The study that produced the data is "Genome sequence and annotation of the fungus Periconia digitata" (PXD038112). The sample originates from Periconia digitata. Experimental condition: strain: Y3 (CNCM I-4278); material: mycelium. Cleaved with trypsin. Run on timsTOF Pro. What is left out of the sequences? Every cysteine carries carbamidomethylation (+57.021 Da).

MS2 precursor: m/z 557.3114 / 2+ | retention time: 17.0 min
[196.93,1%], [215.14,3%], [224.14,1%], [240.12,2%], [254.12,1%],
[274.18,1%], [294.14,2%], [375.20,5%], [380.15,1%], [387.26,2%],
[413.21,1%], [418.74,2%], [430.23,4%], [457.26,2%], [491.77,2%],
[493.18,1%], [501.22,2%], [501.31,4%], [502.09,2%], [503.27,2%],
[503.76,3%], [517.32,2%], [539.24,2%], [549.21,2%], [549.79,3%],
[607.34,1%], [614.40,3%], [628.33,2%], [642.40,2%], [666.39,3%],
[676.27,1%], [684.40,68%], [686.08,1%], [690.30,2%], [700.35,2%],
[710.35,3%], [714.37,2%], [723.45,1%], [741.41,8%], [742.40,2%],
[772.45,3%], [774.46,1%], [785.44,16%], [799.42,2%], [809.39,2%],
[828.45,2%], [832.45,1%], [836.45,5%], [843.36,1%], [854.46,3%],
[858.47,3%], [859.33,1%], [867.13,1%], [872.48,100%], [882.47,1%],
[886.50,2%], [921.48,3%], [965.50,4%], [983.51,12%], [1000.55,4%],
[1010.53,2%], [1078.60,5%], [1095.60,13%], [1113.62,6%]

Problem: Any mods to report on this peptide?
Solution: No reportable modification.

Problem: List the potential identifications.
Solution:
1. LQSTPAEIVR, probability 99%

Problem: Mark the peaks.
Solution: 872.48 y8, 684.40 y6, 785.44 y7, 983.51 y9-NH3, 1113.62 precursor, 430.23 b4, 1000.55 y9, 666.39 y6-H2O, 854.46 y8-H2O, 710.35 b7-NH3, 921.48 b9-H2O, 491.77 y9-H2O++, 387.26 y3, 224.14 b2-H2O, 274.18 y2

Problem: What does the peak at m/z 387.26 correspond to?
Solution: m/z: 387.26 | Ion: y3 | Description: the last 3 residues (IVR), charge 1+

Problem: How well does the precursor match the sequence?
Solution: Expected m/z 557.3168; deviation -9.6 ppm.